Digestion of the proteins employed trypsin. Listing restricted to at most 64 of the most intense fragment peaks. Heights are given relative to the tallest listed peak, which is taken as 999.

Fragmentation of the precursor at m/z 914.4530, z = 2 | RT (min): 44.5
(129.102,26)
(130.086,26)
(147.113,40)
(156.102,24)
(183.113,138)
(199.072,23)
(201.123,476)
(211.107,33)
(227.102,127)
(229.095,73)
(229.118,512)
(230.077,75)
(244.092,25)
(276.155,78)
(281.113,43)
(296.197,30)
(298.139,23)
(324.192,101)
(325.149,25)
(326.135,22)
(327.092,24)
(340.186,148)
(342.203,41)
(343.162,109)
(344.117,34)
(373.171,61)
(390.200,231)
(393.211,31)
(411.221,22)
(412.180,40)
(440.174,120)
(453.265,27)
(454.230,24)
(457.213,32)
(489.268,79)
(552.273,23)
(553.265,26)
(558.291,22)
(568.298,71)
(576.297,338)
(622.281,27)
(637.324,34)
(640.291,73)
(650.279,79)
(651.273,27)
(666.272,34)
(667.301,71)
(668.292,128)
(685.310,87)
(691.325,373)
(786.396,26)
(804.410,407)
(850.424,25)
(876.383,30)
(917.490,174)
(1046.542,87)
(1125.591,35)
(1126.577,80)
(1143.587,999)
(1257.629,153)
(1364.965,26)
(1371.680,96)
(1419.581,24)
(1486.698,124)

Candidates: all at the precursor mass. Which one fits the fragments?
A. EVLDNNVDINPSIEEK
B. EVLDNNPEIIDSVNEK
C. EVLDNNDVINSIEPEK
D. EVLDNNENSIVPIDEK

EVLDNNPEIIDSVNEK, labeled B.

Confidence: high
Peak annotations: y1-18 at 129.102; y1-17 at 130.086; y1 at 147.113; a2 at 201.123; b2-18 at 211.107; int. PE at 227.102; int. NN at 229.095; b2 at 229.118; int. DN at 230.077; int. NE at 244.092; y2 at 276.155; b3-18 at 324.192; int. PEI at 340.186; b3 at 342.203; int. LDN at 343.162; int. DNN at 344.117; y3-17 at 373.171; y3 at 390.200; int. NPEI at 454.230; y4 at 489.268; b5-18 at 553.265; y5-18 at 558.291; int. PEIID at 568.298; y5 at 576.297; b6-18 at 667.301; b6-17 at 668.292; b6 at 685.310; y6 at 691.325; y7-18 at 786.396; y7 at 804.410; y8 at 917.490; y9 at 1046.542; y10 at 1143.587; y11 at 1257.629; y12 at 1371.680; y13 at 1486.698